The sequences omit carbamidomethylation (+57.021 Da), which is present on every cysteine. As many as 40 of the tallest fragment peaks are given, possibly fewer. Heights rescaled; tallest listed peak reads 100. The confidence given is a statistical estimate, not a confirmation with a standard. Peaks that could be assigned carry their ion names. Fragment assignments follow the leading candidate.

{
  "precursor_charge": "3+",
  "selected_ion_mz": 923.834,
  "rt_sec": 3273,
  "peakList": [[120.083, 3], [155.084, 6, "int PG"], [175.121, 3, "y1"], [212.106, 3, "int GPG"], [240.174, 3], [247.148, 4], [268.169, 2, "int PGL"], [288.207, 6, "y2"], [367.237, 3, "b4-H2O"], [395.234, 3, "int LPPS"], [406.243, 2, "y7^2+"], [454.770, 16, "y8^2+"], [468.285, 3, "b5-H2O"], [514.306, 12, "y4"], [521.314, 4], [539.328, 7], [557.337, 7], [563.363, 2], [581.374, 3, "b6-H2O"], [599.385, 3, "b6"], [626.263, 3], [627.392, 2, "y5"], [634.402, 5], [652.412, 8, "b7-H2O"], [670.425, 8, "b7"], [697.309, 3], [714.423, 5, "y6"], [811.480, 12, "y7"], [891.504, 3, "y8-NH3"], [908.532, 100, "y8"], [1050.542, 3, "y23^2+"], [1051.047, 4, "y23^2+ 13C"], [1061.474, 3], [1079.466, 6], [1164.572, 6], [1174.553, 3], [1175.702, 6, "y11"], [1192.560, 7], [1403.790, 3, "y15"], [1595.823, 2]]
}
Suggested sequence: LGLTTLAPGEMGPGAGGGGPGLPPSLPELR
Confidence: 90%
Modifications: none
Share of listed intensity explained: 76%
Backbone bonds with an ion: 11 of 29
Protein match: Neuralized-like protein 4 (NEURL4, Q96JN8)
Neutral mass: 2768.480 Da
Order taken from the database: L1-L6, P8-A15, P20-L22, P27-E28

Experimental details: Organism: Homo sapiens. The proteins were cleaved with trypsin. The fragments were produced by HCD.